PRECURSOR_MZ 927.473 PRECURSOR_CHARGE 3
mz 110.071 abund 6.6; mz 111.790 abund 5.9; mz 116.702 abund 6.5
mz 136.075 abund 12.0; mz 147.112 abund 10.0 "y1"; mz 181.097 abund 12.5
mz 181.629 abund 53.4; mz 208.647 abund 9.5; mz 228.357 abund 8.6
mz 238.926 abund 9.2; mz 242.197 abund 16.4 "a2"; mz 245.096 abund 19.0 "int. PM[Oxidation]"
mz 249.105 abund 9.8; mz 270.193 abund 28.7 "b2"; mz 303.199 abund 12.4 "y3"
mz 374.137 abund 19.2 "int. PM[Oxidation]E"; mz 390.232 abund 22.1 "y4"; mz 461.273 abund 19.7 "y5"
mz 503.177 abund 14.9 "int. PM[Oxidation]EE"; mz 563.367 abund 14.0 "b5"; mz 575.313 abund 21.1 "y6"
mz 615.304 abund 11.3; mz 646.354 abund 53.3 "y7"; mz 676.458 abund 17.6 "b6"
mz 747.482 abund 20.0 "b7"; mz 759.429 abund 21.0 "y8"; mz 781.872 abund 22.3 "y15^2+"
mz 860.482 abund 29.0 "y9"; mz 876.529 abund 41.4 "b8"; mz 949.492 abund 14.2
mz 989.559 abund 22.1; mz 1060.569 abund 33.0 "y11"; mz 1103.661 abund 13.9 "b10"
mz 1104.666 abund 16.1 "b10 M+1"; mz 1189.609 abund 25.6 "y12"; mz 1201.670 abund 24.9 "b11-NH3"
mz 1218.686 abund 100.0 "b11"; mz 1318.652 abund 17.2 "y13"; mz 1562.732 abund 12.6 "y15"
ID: RIPPVLAELNDPM[Oxidation]EEAETIANASGVK (99%)
Modified residues: oxidation on M13
Elemental formula: C119H198N32O42S
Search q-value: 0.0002
Precursor neutral mass: 2779.397 Da

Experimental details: Source species: Arabidopsis thaliana. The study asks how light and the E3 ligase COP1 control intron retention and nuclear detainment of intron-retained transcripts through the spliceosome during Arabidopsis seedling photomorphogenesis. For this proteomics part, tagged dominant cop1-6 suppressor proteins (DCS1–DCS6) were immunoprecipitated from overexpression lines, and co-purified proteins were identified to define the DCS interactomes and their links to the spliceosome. The sample: genotype: DCS2 overexpression (YFP tag); treatment: immunoprecipitation bait DCS2 (YFP tag). The protein sample was treated with trypsin for digestion. Fragmentation was carried out by HCD, with Orbitrap Fusion as the instrument.